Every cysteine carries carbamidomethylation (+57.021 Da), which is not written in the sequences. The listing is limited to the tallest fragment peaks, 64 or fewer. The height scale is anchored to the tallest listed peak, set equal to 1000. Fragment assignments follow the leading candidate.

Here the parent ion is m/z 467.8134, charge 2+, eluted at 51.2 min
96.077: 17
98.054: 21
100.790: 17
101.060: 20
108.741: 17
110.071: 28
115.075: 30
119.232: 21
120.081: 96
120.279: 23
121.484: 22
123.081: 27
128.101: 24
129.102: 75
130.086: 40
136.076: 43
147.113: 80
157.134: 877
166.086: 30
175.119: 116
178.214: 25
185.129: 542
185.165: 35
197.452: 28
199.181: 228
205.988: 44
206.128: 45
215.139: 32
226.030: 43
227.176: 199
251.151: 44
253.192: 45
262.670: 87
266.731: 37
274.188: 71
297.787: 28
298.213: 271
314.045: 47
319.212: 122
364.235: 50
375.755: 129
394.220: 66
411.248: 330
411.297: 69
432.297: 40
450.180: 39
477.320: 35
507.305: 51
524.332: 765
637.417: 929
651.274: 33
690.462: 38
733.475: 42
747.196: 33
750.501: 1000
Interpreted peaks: 110.071 [immonium H], 157.134 [a(2)], 175.119 [y(1)], 185.129 [b(2)], 199.181 [int. II-CO], 227.176 [int. II], 251.151 [int. LH], 262.670 [y(4)++], 274.188 [y(2)], 298.213 [b(3)], 319.212 [y(5)++], 364.235 [int. LLH], 375.755 [y(6)++], 394.220 [y(3)-NH3], 411.248 [y(3)], 411.297 [b(4)], 432.297 [y(7)++], 477.320 [int. ILLH], 507.305 [y(4)-NH3], 524.332 [y(4)], 637.417 [y(5)], 733.475 [y(6)-NH3], 750.501 [y(6)]
Match: AIILLHVR - 99%
Modified residues: none
Molecular formula: C44H79N13O9
Precursor mass error: -0.1 ppm
Matched intensity: 84%
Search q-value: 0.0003
Source protein: 6-cysteine protein P230p (PBANKA_0306000, A0A509AHL7)
Location: 565-572
Neutral mass: 933.612 Da

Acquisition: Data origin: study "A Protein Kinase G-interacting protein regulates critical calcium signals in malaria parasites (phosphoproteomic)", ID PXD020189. Sample source (organism): Plasmodium berghei ANKA. Sample conditions: strain: ANKA. Cleavage enzyme: trypsin. Instrument | Orbitrap Fusion Lumos.